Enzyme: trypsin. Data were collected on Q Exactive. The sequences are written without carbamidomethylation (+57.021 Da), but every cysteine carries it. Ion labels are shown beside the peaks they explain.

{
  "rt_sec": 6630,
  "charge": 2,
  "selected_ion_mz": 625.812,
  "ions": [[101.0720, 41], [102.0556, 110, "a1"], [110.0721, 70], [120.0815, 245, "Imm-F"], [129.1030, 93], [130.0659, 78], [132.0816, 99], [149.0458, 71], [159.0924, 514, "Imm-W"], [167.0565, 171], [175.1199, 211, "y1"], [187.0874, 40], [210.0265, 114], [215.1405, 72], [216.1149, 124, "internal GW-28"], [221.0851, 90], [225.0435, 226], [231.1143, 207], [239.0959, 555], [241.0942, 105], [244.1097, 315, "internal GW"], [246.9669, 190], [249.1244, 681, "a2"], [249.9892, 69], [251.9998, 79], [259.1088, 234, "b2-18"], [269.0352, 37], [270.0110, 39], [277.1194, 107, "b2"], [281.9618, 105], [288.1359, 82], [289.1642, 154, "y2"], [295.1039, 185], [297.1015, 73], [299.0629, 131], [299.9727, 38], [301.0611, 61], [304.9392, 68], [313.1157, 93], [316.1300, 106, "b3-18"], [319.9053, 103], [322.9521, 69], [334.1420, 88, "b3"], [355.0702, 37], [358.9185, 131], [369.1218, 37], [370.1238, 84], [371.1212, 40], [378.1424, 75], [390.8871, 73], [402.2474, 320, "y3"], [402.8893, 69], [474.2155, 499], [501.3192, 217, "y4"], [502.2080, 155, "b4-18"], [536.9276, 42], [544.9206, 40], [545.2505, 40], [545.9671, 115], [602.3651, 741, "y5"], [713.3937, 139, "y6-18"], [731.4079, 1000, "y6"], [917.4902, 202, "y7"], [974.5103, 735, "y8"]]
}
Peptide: EFGWETVLNR (almost certain)
Modified residues: none
Backbone bonds with an ion: 8 of 9
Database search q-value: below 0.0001
Residues whose order the peaks leave open: E1-F2